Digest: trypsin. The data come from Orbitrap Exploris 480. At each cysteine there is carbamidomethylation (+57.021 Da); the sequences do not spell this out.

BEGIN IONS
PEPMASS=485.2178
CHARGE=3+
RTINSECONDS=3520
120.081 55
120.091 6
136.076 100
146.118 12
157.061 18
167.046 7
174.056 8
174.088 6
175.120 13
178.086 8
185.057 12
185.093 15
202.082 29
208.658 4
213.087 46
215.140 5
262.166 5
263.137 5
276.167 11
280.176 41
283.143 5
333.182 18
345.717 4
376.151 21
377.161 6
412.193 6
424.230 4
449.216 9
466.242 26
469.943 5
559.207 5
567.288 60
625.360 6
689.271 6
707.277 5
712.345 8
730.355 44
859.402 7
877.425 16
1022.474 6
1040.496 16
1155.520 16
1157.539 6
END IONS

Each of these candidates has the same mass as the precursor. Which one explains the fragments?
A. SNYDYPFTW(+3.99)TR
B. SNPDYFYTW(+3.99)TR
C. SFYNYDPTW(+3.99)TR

Choice B, SNPDYFYTW(+3.99)TR. Matching b and y ions: 5 for A, 9 for B and 4 for C.

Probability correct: 90%
Peak annotations: immonium Y (136.076) | y(4)+ (567.288) | immonium F (120.081) | int. PD (213.087) | y(5)+ (730.355) | b(2)+ (202.082) | y(3)+ (466.242) | int. PDY (376.151) | y(6)+ (877.425) | y(7)+ (1040.496) | y(8)+ (1155.520) | int. PD-CO (185.093) | y(1)+ (175.120) | b(2)-NH3+ (185.057) | y(2)+ (276.167) | y(3)-NH3+ (449.216) | y(5)-H2O+ (712.345) | y(6)-H2O+ (859.402) | y(7)-H2O+ (1022.474) | a(2)+ (174.088) | b(6)-NH3+ (707.277) | b(5)-H2O+ (559.207)